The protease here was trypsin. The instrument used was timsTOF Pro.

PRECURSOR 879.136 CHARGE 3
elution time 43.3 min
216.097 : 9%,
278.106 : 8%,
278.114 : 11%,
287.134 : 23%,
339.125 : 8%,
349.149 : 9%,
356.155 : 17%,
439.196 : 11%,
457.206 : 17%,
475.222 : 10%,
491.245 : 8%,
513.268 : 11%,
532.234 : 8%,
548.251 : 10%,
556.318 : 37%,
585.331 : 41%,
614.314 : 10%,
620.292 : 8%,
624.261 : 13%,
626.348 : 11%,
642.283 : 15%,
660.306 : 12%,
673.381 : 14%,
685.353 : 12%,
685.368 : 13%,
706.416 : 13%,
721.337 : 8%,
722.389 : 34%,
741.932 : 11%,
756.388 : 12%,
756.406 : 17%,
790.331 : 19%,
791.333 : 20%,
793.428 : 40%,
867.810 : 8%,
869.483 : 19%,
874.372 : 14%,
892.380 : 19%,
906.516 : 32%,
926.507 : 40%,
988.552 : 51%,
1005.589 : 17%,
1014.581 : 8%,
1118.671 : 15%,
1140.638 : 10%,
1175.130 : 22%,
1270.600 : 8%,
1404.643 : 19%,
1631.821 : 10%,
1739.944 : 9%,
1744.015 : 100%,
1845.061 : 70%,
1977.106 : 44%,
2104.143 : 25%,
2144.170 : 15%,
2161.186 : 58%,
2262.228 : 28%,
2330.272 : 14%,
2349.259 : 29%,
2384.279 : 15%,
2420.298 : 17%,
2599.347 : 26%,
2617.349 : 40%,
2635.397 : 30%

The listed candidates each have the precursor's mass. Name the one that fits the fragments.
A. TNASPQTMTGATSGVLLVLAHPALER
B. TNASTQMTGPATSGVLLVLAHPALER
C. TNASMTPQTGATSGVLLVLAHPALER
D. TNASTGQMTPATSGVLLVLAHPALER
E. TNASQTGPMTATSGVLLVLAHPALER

Candidate D, TNASTGQMTPATSGVLLVLAHPALER. Matching the b and y ions to the spectrum gives 13 for A, 17 for B, 13 for C, 23 for D and 15 for E.

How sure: 99%
Peak assignments: {"y5": 585.33, "y6": 722.39, "y7": 793.43, "y8": 906.52, "y9": 1005.59, "y10": 1118.67, "y17": 1744.02, "y18": 1845.06, "y19^2": 988.55, "y20": 2104.14, "y21": 2161.19, "y22": 2262.23, "y23": 2349.26, "y23^2": 1175.13, "y24": 2420.30, "b2": 216.10, "b3": 287.13, "b5": 475.22, "b6": 532.23, "b7": 660.31, "b8": 791.33, "b9": 892.38, "b15": 1404.64, "y21-17": 2144.17, "b4-18": 356.16, "b5-18": 457.21, "b7-18": 642.28, "b9-18": 874.37, "p": 2635.40, "int(PATSGV)": 513.27}